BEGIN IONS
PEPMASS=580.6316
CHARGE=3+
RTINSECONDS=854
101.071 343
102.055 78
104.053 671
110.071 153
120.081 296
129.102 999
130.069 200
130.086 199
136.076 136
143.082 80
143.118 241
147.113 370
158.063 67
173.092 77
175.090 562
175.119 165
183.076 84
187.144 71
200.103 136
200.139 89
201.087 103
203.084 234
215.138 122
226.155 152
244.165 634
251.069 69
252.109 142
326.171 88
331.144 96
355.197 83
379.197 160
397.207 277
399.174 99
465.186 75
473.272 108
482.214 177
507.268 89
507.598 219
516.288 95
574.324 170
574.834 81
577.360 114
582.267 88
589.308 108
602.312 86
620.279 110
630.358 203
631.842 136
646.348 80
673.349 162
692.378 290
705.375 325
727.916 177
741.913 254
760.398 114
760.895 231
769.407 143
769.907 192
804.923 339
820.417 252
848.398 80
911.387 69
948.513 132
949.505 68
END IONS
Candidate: MAQFDAKKFAETQPK
ID confidence: firm, 99%
PTMs: none
Molecular formula: C78H122N20O23S
Calculated mass: 1738.8712 Da
Explained intensity: 63%
Bonds covered: 12 of 14
Protein: Elongation factor 1-gamma (EEF1G, P26641)
Organism: Homo sapiens
Order not shown by the fragments: A6-K7, T12-Q13
Peak identities:
147.113,y(1)
244.165,y(2)
473.272,y(4)
602.312,y(5)
673.349,y(6)
820.417,y(7)
948.513,y(8)
574.324,y(10)++
631.842,y(11)++
705.375,y(12)++
769.407,y(13)++
804.923,y(14)++
203.084,b(2)
331.144,b(3)
129.102,y(1)-H2O
130.086,y(1)-NH3
226.155,y(2)-H2O
355.197,y(3)-NH3
760.398,y(13)-H2O++
760.895,y(13)-NH3++
175.090,a(2)
173.092,int AE-CO
183.076,int AE-H2O
200.103,int AQ
200.139,int AK
201.087,int AE
101.071,Q immonium
102.055,E immonium
104.053,M immonium
120.081,F immonium
769.907,y(13)++ isotope

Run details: organism=Homo sapiens. Digested with trypsin. Fragmentation used: HCD.